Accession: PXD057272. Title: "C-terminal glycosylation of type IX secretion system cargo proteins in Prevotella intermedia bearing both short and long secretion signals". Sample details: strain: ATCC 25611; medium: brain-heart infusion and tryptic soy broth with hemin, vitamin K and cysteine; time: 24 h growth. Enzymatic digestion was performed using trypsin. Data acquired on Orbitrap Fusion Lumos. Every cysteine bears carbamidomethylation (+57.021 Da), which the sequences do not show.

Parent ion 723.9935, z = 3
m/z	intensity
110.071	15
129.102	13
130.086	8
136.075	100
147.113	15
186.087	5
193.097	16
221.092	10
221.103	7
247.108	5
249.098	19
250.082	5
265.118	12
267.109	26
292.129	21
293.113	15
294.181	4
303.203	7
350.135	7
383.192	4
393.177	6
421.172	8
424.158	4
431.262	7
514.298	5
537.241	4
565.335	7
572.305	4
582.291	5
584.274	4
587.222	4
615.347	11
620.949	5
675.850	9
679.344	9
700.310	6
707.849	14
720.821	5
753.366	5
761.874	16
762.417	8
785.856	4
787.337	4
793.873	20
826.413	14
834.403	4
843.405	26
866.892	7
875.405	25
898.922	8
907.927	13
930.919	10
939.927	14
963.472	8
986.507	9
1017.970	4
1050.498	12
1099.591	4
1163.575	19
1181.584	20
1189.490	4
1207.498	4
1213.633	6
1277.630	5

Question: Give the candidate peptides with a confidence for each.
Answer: AGYEYGDHNLSHFTM[+15.9949]GAGVK
Confidence in the match: almost certain

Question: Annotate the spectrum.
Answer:
110.071  H immonium
129.102  y1-H2O+
130.086  y1-NH3+
136.075  Y immonium
147.113  y1+
186.087  int(GAG)
193.097  int(GY-CO)
221.092  int(GY)
265.118  int(YE-CO)
292.129  b3+
293.113  int(YE)
303.203  y3+
350.135  int(GYE)
393.177  a4+
421.172  b4+
424.158  int(GDHN)
431.262  y5+
514.298  y6-CH4SO+
615.347  y7-CH4SO+
675.850  y13-CH4SO++
679.344  y7+
700.310  y19+++
707.849  y13++
761.874  y15-CH4SO++
762.417  y8-CH4SO+
793.873  y15++
826.413  y8+
843.405  y16-CH4SO++
866.892  y16-NH3++
875.405  y16++
907.927  y17-CH4SO++
930.919  y17-H2O++
939.927  y17++
963.472  y9+
986.507  y10-CH4SO+
1050.498  y10+
1099.591  y11-CH4SO+
1189.490  b11-H2O+
1207.498  b11+
1213.633  y12-CH4SO+
1277.630  y12+